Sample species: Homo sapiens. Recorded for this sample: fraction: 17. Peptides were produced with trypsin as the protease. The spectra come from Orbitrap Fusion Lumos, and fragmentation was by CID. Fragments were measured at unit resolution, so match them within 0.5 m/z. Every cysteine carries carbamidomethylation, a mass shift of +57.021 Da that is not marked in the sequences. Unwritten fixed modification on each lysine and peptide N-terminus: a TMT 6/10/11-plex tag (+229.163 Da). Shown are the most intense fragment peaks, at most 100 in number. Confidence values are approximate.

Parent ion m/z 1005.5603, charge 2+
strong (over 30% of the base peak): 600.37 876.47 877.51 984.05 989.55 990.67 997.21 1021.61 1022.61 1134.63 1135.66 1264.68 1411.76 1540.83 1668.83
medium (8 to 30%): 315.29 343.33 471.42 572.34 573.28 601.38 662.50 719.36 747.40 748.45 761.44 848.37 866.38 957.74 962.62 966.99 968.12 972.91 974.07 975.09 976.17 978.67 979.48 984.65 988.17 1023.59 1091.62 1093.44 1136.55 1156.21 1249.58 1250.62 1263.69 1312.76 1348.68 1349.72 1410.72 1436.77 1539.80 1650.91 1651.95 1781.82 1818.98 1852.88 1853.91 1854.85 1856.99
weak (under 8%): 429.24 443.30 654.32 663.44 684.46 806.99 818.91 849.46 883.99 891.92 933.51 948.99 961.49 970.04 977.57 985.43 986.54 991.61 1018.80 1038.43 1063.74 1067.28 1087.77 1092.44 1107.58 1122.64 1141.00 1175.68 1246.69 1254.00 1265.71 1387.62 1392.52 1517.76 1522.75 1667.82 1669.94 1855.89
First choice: LQEFELPYVSVTSLR
Estimated confidence: 99%
Molecular formula: C90[13C]4H149N20[15N]O27 | Calculated monoisotopic mass: 2009.1036 Da | Error: +1.2 ppm | Protein's organism: Homo sapiens
Ion assignments: a1 (315.29), b1 (343.33), a2 (443.30), b2 (471.42), a3 (572.34), b3 (600.37), b3 13C (601.38), y6 (662.50), y6 13C (663.44), a4 (719.36), b4 (747.40), y7 (761.44), b5 (876.47), a6 (961.49), b6 (989.55), y9 (1021.61), y10 (1134.63), y11-17 (1246.69), b8 (1249.58), y11 (1263.69), b9 (1348.68), y12 (1410.72), b11-17 (1517.76), y13-17 (1522.75), y13 (1539.80), y14-17 (1650.91), y14-17 13C (1651.95), y14 (1667.82), b14-17 (1818.98)